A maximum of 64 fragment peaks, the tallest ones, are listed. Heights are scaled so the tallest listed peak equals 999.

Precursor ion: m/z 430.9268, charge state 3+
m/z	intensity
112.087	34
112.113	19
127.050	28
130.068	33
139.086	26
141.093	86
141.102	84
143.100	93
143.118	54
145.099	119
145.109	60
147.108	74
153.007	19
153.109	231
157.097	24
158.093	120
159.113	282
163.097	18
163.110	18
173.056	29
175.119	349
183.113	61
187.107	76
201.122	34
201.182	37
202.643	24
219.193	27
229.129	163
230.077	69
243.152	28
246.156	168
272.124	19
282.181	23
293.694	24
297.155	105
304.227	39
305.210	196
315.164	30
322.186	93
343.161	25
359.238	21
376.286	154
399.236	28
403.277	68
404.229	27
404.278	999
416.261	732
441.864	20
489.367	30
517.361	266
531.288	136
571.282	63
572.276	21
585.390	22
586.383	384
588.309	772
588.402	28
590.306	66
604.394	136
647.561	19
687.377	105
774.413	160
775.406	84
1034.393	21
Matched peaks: 175.119 y1 +R; 246.156 y2 +A; 359.238 y3 +I; 416.261 y4 +G; 531.288 y5 +D; 588.309 y6 +G; 687.377 y7 +V; 774.413 y8 +S; 404.278 b1 +[iTRAQ8plex]-V; 517.361 b2 +L; 604.394 b3 +S; 158.093 y1-NH3; 229.129 y2-NH3; 399.236 y4-NH3; 571.282 y6-NH3; 586.383 b3-H2O; 376.286 a1; 489.367 a2; 157.097 internal-VG; 159.113 internal-SV-CO; 173.056 internal-GD; 183.113 internal-LS-H2O; 187.107 internal-SV; 201.122 internal-LS; 230.077 internal-GDG; 272.124 internal-VGD; 343.161 internal-GDGI; 112.087 Imm-R-NH3; 305.210 whole tag
Proposed sequence: [iTRAQ8plex]-VLSVGDGIAR
ID confidence: 0.99
Could also be: n/a
Calculated mass: 1289.7610 Da; Mass error: -1.9 ppm; Intensity explained: 76%; Backbone bonds with an ion: 9 of 9; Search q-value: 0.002; Precursor neutral mass: 1289.759 Da

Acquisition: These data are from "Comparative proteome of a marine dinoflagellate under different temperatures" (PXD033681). The sample was sourced from Prorocentrum donghaiense. Recorded for this sample: material: cells; medium: K medium in filtered seawater (30 psu); itraq mix: 19, 22, 25 and 28 °C, two biological replicates each. The digestion used trypsin. Note that the data were acquired on Q Exactive with HCD fragmentation.